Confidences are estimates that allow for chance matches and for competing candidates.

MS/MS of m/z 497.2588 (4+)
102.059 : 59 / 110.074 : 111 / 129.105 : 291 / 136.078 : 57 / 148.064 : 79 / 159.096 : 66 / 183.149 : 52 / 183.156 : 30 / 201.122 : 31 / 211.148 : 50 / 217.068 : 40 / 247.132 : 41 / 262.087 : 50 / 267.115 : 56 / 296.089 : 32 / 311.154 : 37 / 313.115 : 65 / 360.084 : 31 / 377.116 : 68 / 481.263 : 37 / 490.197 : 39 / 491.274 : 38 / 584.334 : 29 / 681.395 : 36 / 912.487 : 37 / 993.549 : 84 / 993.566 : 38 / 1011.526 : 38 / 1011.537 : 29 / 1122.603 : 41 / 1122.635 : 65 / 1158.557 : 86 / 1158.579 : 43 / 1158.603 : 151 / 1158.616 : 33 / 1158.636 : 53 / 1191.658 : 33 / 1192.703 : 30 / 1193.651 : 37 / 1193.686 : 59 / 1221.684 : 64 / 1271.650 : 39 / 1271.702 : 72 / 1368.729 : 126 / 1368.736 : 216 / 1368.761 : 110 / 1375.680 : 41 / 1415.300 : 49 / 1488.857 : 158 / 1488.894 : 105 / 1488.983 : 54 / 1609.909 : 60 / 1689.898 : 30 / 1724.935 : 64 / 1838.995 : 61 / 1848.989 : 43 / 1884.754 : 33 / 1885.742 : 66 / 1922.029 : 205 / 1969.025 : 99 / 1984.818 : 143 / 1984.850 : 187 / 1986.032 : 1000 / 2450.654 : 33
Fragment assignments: y1+ = 148.064 | y2+ = 247.132 | y9+ = 1158.579 | y10+ = 1271.650 | y11+ = 1368.729 | y13+ = 1609.909 | y14+ = 1724.935 | b2+ = 262.087 | b3+ = 377.116 | b4+ = 490.197 | b15+ = 1838.995 | b3-CH4SO+ = 313.115 | b3-NH3+ = 360.084 | precursor-CH4SO++++ = 481.263 | precursor+ = 1986.032
Putative peptide: M[Oxidation]NDIKPIWQRPSKEVE (probable)
Mods: oxidation on M1
Formula: C87H140N24O27S
Calculated mass: 1985.0040 Da
Error: +1.0 ppm
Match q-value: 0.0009
Neutral mass: 1985.006 Da
Stretches of unproven order: M1-N2, W8-E14

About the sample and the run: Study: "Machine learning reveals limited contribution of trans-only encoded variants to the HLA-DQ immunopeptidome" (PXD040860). In terms of species, the sample is from Homo sapiens. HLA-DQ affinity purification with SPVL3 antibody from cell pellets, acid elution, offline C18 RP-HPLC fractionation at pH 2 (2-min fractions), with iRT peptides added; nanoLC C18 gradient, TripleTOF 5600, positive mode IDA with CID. The sample: run type: fraction series; strain: IHW09100; material: HLA-homozygous B lymphoblastoid cells; medium: RPMI with 15% fetal bovine serum and sodium pyruvate; extract: HLA-DQ-bound peptides (SPVL3 antibody affinity eluate); fraction: RP-HPLC fraction 19. Keep in mind that nobody digested this sample with a protease before measuring it. The instrument used was TripleTOF 5600.